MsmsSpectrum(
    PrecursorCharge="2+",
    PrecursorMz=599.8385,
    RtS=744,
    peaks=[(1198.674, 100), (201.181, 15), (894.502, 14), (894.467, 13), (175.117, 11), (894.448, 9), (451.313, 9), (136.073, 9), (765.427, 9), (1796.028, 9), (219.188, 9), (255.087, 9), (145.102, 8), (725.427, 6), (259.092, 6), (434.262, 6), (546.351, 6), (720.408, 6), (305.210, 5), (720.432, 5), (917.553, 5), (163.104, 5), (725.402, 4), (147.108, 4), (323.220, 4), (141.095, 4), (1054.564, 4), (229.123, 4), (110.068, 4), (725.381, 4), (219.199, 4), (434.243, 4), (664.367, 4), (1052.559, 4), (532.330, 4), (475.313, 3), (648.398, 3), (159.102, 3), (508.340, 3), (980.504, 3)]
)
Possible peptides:
- (itraq8)-ETLAFSAR, probability 90%
Mods: an iTRAQ 8-plex tag on the N-terminus
Calculated mass: 1197.6660 Da
Mass error: -3.0 ppm
Bonds covered: 4 of 7
Fragment ions: 175.117 -> y1 | 434.262 -> b1 | 648.398 -> b3 | 664.367 -> y6 | 765.427 -> y7 | 1198.674 -> p

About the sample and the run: The sample was taken from Arachis hypogaea. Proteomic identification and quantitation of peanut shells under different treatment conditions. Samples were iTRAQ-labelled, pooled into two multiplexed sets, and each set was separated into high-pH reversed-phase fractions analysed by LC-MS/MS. Sample conditions: run type: fraction series; material: shell; extract: high-pH reversed-phase peptide fraction; itraq channels: mixed treatment conditions. The protein sample was treated with trypsin for digestion. The experiment used TripleTOF 5600 as its mass spectrometer.